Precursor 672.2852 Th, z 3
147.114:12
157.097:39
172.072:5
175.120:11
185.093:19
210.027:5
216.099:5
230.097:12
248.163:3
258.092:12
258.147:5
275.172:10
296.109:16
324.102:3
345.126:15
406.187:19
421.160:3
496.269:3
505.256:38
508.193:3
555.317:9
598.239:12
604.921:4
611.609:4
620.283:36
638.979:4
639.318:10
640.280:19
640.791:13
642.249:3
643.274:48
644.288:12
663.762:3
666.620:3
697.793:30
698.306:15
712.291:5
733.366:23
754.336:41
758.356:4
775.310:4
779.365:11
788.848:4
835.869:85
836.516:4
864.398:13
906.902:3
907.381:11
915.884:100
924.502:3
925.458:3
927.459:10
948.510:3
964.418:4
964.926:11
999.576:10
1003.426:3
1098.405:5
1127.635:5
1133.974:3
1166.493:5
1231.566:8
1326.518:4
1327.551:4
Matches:
* SPC[+57.0215]YIDRDC[+57.0215]DLDVAC[+57.0215]R (99%)
Chemical formula: C80H127N25O30S3; Error: -0.3 ppm; Explained intensity: 68%; Bond coverage: 11 of 15; Measured neutral mass: 2013.834 Da
Annotated peaks: 175.120 -> y1, 406.187 -> y3, 505.256 -> y4, 620.283 -> y5, 733.366 -> y6, 640.280 -> y10^2, 697.793 -> y11^2, 754.336 -> y12^2, 835.869 -> y13^2, 915.884 -> y14^2, 964.418 -> y15^2, 643.274 -> y15^3, 185.093 -> b2, 345.126 -> b3, 508.193 -> b4, 907.381 -> y14-NH3^2, 157.097 -> a2, 230.097 -> PC[+57.0215]-CO internal, 258.092 -> PC[+57.0215] internal, 296.109 -> C[+57.0215]Y-CO internal, 324.102 -> C[+57.0215]Y internal

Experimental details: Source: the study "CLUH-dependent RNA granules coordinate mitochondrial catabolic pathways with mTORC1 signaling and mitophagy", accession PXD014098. The sample was prepared from Mus musculus. Conditions of this sample: material: primary hepatocytes; genotype: liver-specific Cluh knockout. Digestion of the proteins employed trypsin. Spectra were recorded on Q Exactive using HCD fragmentation.